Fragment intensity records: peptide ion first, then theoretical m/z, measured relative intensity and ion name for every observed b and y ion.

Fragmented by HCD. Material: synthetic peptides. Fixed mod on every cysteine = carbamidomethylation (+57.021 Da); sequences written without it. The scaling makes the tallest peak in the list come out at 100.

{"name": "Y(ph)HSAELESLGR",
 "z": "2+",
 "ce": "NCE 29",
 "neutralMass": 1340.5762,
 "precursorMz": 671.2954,
 "MZ": [175.119, 232.140, 345.224, 381.096, 432.257, 468.128, 539.165, 549.781, 561.299, 668.208, 674.383, 781.292, 803.426, 874.463, 910.334, 961.495, 997.366],
 "rel": [4, 4, 2, 81, 14, 16, 7, 25, 11, 13, 17, 9, 18, 27, 11, 100, 2],
 "ann": ["y1", "y2", "y3", "b2", "y4", "b3", "b4", "y10^2", "y5", "b5", "y6", "b6", "y7", "y8", "b7", "y9", "b8"]}

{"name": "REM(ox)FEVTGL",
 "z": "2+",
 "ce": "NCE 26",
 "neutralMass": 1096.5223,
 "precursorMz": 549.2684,
 "MZ": [132.102, 189.123, 286.151, 290.171, 355.152, 389.239, 404.687, 433.186, 455.210, 483.721, 580.255, 709.297, 808.366, 909.413, 966.435],
 "rel": [26, 73, 1, 41, 16, 3, 4, 5, 21, 2, 8, 52, 100, 86, 45],
 "ann": ["y1", "y2", "b2", "y3", "b5^2", "y4", "b6^2", "b3", "b7^2", "b8^2", "b4", "b5", "b6", "b7", "b8"]}

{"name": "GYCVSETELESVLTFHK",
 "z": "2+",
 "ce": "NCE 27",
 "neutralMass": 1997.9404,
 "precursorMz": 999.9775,
 "MZ": [147.113, 221.092, 284.172, 381.123, 431.240, 480.191, 532.288, 567.223, 645.372, 696.266, 716.870, 744.440, 760.386, 797.313, 809.920, 831.472, 889.935, 960.515, 971.467, 1039.440, 1073.599, 1168.483, 1202.642, 1303.689, 1432.732, 1519.764, 1618.832],
 "rel": [4, 5, 15, 63, 17, 16, 29, 6, 23, 4, 3, 8, 12, 4, 10, 28, 34, 32, 3, 5, 33, 5, 29, 52, 28, 100, 27],
 "ann": ["y1", "b2", "y2", "b3", "y3", "b4", "y4", "b5", "y5", "b6", "y12^2", "y6", "y13^2", "b7", "y14^2", "y7", "y15^2", "y8", "y16^2", "b9", "y9", "b10", "y10", "y11", "y12", "y13", "y14"]}

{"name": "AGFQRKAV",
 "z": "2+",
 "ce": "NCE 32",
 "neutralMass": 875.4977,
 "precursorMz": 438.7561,
 "MZ": [118.086, 129.066, 189.123, 276.134, 301.193, 317.218, 344.698, 374.727, 380.217, 403.238, 473.319, 601.378, 688.389, 748.446, 759.426, 805.468],
 "rel": [17, 20, 25, 9, 7, 9, 38, 55, 88, 100, 31, 73, 47, 41, 14, 45],
 "ann": ["y1", "b2", "y2", "b3", "y5^2", "y3", "b6^2", "y6^2", "b7^2", "y7^2", "y4", "y5", "b6", "y6", "b7", "y7"]}

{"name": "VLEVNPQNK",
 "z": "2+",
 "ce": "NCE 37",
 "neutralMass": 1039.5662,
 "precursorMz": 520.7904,
 "MZ": [147.113, 213.160, 261.156, 342.202, 389.214, 486.267, 600.310, 699.378, 828.421, 941.505],
 "rel": [2, 44, 24, 15, 5, 100, 28, 23, 35, 9],
 "ann": ["y1", "b2", "y2", "b3", "y3", "y4", "y5", "y6", "y7", "y8"]}

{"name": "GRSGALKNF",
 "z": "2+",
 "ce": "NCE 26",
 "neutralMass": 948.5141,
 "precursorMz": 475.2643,
 "MZ": [166.086, 214.130, 280.129, 335.703, 392.725, 408.224, 429.220, 521.308, 542.305, 670.399, 736.399, 784.442],
 "rel": [7, 2, 34, 11, 54, 7, 5, 2, 43, 100, 2, 2],
 "ann": ["y1", "b2", "y2", "b7^2", "b8^2", "y3", "b5", "y4", "b6", "b7", "y7", "b8"]}

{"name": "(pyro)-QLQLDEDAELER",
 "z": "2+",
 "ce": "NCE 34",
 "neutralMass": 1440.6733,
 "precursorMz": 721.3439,
 "MZ": [175.119, 225.123, 304.162, 353.182, 417.246, 466.266, 546.288, 617.325, 732.352, 861.395, 976.422, 1089.506],
 "rel": [34, 27, 10, 100, 19, 5, 10, 28, 22, 29, 58, 28],
 "ann": ["y1", "b2", "y2", "b3", "y3", "b4", "y4", "y5", "y6", "y7", "y8", "y9"]}

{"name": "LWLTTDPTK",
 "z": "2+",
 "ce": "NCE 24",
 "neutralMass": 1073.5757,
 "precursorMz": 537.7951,
 "MZ": [300.171, 345.213, 413.255, 460.240, 481.253, 514.302, 561.288, 662.336, 730.377, 775.420, 961.499],
 "rel": [62, 10, 7, 2, 6, 2, 6, 34, 1, 100, 8],
 "ann": ["b2", "y3", "b3", "y4", "y8^2", "b4", "y5", "y6", "b6", "y7", "y8"]}